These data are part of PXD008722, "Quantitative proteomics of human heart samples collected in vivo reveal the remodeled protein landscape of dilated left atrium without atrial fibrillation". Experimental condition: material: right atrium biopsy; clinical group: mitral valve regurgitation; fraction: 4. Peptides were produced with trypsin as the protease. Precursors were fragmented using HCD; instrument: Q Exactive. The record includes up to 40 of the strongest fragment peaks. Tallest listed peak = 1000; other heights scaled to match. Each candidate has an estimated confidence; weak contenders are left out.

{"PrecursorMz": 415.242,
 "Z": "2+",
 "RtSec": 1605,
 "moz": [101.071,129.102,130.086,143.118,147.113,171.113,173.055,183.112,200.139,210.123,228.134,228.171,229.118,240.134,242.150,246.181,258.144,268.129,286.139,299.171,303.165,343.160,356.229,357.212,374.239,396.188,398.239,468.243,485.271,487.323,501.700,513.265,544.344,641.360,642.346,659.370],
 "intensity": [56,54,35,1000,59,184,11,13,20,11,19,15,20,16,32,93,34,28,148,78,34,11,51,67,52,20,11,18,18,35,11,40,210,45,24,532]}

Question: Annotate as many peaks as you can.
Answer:
* 147.113 = y1 +K
* 246.181 = y2 +V
* 374.239 = y3 +Q
* 487.323 = y4 +L
* 544.344 = y5 +G
* 659.370 = y6 +D
* 171.113 = b2 +GL
* 286.139 = b3 +D
* 343.160 = b4 +G
* 129.102 = y1-H2O
* 130.086 = y1-NH3
* 228.171 = y2-H2O
* 356.229 = y3-H2O
* 357.212 = y3-NH3
* 641.360 = y6-H2O
* 642.346 = y6-NH3
* 268.129 = b3-H2O
* 143.118 = a2
* 258.144 = a3
* 173.055 = internal DG
* 200.139 = internal QV-CO
* 228.134 = internal QV
* 229.118 = internal LD
* 242.150 = internal LQ
* 299.171 = internal GLQ
* 398.239 = internal GLQV
* 101.071 = Imm-Q

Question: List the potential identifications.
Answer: {"GLDGLQVK": "99%"}

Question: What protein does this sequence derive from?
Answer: Protein FAM185A (FAM185A, Q8N0U4), residues 114 to 121.